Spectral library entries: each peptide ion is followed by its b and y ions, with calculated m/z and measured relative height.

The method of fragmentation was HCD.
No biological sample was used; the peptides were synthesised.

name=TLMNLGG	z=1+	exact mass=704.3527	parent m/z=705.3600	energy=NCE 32
idx,m/z,Height [%],Ion
1,630.328,8,b6
2,573.307,100,b5
3,491.228,22,y5
4,460.222,73,b4
5,360.188,24,y4
6,346.180,27,b3
7,246.145,13,y3
8,215.139,43,b2
$$$$

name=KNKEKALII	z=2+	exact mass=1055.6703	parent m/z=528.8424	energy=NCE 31
idx,m/z,Height [%],Ion
1,928.583,12,y8
2,925.583,9,b8
3,814.540,10,y7
4,812.499,48,b7
5,699.415,14,b6
6,628.378,4,b5
7,557.402,4,y5
8,464.795,5,y8++
9,463.295,100,b8++
10,406.753,32,b7++
11,371.240,7,b3
12,350.211,3,b6++
13,245.186,29,y2
14,243.145,8,b2
15,132.102,10,y1
$$$$

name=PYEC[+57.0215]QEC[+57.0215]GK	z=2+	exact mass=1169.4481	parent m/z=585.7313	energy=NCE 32
idx,m/z,Height [%],Ion
1,1073.403,79,y8
2,910.339,100,y7
3,807.298,4,b6
4,781.297,57,y6
5,621.266,13,y5
6,550.197,10,b4
7,493.208,17,y4
8,390.166,27,b3
9,364.165,49,y3
10,261.123,51,b2
11,204.134,33,y2
12,147.113,23,y1
$$$$

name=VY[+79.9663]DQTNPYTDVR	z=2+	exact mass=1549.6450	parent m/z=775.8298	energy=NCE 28
idx,m/z,Height [%],Ion
1,1451.584,5,y11
2,1208.554,31,y10
3,1093.527,11,y9
4,965.469,32,y8
5,864.421,38,y7
6,801.281,8,b6
7,750.378,100,y6
8,687.239,8,b5
9,653.325,5,y5
10,586.191,14,b4
11,490.262,11,y4
12,458.132,22,b3
13,389.214,8,y3
14,343.105,37,b2
15,274.187,29,y2
16,175.119,8,y1
$$$$

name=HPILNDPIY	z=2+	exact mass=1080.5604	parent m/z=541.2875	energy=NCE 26
idx,m/z,Height [%],Ion
1,900.494,77,b8
2,787.410,74,b7
3,690.357,94,b6
4,575.330,6,b5
5,461.287,2,b4
6,450.751,2,b8++
7,394.208,100,b7++
8,392.218,7,y3
9,348.203,2,b3
10,345.682,13,b6++
11,295.165,4,y2
12,235.119,3,b2
13,182.081,68,y1
$$$$